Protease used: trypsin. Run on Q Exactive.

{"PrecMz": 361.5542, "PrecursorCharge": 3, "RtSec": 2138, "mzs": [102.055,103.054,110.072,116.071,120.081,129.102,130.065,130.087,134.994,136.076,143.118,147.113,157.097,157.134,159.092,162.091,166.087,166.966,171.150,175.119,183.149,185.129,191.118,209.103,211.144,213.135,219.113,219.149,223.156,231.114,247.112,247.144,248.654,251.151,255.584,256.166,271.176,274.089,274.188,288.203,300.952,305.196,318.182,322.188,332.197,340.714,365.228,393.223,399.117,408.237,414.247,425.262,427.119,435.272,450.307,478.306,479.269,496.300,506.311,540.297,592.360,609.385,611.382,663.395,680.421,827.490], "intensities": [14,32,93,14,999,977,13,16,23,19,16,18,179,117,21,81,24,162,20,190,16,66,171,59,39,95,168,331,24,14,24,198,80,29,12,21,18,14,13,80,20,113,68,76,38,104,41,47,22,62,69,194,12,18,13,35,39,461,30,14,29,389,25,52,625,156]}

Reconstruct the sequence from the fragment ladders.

The precursor, m/z 361.5542 with charge state 3+, has neutral mass 1081.641 Da.

In the y series, reading runs from the C-terminus and begins at water plus a proton (19.018):
y1 175.119: +156.101 = R
y2 288.203: +113.084 = L/I
y3 425.262: +137.059 = H
y4 496.300: +71.038 = A
y5 609.385: +113.085 = L/I
y6 680.421: +71.036 = A
y7 827.490: +147.069 = F
The gap from the last y ion to the whole peptide (MH+) is 255.16, which corresponds to a mass that would fit R + V

b ions: N-terminus first, starting mass one proton (1.007):
b 157.097: +156.090 = a mass that would fit R, or G + V
b 256.166: +99.069 = V

Result: {156.090}VFALAHLR, incomplete where a mass is shown. Read L as L or I.

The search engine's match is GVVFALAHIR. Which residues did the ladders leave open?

156.090 = GV (calculated 156.090)
Peptide mass: 1081.640 Da (calculated).

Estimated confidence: 99%
Peak assignments:
120.081: Imm-F
129.102: a2
680.421: y6
496.300: y4
609.385: y5
219.149: int(VF-CO)
247.144: int(VF)
425.262: y3
175.119: y1
157.097: b2
191.118: int(FA-CO)
219.113: int(FA)
827.490: y7
157.134: int(AL-CO)
305.196: y5^2
340.714: y6^2
213.135: y3^2
110.072: Imm-H
288.203: y2
248.654: y4^2
322.188: int(LAH)
414.247: y7^2
318.182: int(VFA)
185.129: int(AL)
408.237: y3-NH3
209.103: int(AH)
663.395: y6-NH3
393.223: int(ALAH)
479.269: y4-NH3
332.197: y6-NH3^2
251.151: int(HI)
592.360: y5-NH3
223.156: int(HI-CO)
256.166: b3
271.176: y2-NH3
435.272: int(LAHI)